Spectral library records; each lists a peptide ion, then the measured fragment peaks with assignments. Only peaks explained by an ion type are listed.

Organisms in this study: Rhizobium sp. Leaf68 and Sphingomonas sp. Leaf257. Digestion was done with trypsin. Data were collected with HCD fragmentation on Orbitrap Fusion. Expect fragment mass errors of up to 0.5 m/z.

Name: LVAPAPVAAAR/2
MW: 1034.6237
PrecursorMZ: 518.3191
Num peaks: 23
175.09 4 y(1)
185.14 58 a(2)
213.14 69 b(2)
284.16 13 b(3)
292.72 87 y(6)++
317.27 2 y(3)
328.14 8 y(7)++
376.80 43 y(8)++
388.25 14 y(4)
389.27 2 y(4) 13C
412.32 24 y(9)++
487.30 8 y(5)
567.35 2 y(6)-NH3
584.39 95 y(6)
585.40 12 y(6) 13C
655.40 28 y(7)
656.40 3 y(7) 13C
735.45 3 y(8)-NH3
752.47 100 y(8)
753.45 15 y(8) 13C
823.53 46 y(9)
824.48 8 y(9) 13C
922.60 2 y(10)
Assignment confidence: 99%